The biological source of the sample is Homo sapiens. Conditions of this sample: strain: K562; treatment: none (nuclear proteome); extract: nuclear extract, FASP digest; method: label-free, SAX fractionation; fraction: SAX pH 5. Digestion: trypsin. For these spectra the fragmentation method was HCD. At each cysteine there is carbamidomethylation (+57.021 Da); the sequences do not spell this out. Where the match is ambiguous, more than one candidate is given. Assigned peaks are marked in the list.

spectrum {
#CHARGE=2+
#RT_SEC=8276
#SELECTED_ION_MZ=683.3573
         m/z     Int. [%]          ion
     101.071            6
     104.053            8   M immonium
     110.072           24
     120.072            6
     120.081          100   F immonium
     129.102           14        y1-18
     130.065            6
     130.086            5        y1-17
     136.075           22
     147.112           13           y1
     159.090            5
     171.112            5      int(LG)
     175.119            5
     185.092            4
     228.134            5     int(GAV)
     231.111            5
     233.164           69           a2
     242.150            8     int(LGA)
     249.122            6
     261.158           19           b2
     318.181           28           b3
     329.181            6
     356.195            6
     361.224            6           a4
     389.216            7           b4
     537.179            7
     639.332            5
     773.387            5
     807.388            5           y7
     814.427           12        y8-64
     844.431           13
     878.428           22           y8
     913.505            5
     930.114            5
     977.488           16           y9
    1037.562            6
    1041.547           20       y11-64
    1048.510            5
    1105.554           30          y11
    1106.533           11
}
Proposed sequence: FLGAVAM[Oxidation]DLGIDK
Reliability: high
Also possible: none close
Elemental formula: C61H100N14O19S | Explained intensity: 71% | Species: Homo sapiens | Measured neutral mass: 1364.700 Da | Order not fixed by the main ion series: F1-L2, M7-D12